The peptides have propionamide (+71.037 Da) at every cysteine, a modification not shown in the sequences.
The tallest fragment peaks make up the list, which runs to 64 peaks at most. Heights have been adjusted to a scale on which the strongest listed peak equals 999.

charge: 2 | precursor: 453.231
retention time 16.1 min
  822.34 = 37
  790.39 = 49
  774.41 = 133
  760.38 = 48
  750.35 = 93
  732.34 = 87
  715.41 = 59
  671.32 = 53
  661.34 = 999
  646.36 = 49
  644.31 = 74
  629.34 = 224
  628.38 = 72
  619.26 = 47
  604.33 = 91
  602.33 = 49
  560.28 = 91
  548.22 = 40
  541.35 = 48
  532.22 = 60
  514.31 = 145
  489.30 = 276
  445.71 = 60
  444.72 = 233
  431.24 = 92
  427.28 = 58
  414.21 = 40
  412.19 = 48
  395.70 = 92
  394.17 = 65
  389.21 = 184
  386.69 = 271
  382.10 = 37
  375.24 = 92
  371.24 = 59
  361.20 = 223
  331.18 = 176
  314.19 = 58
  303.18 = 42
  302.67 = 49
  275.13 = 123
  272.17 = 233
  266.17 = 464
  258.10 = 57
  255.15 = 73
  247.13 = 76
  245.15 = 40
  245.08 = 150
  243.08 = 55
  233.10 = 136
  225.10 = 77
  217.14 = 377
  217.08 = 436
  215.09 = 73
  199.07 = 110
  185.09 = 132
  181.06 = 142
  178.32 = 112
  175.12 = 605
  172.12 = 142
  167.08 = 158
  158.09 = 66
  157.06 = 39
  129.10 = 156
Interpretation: MLTEQQR
Match probability: 99%
Modified residues: none | Share of listed intensity explained: 31% | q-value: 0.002 | Stretches of unproven order: none
Peak identities:
* 661.34 = y5
* 175.12 = y1
* 217.14 = a2
* 444.72 = precursor-NH3²⁺
* 774.41 = y6
* 431.24 = y3
* 560.28 = y4
* 644.31 = y5-NH3
* 158.09 = y1-NH3
* 303.18 = y2
* 414.21 = y3-NH3

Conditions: The study asks how the meiotic recombinase DMC1 of Arabidopsis is ubiquitinated and degraded. Recombinant DMC1 expressed in and purified from E. coli was ubiquitinated in vitro and analysed by LC-MS/MS to map ubiquitinated lysines. Experimental condition: organism: Arabidopsis thaliana; material: recombinant DMC1 protein purified from Escherichia coli; treatment: in vitro ubiquitination assay. Protease for the digest: trypsin. What were the spectra measured on? Orbitrap Fusion Lumos.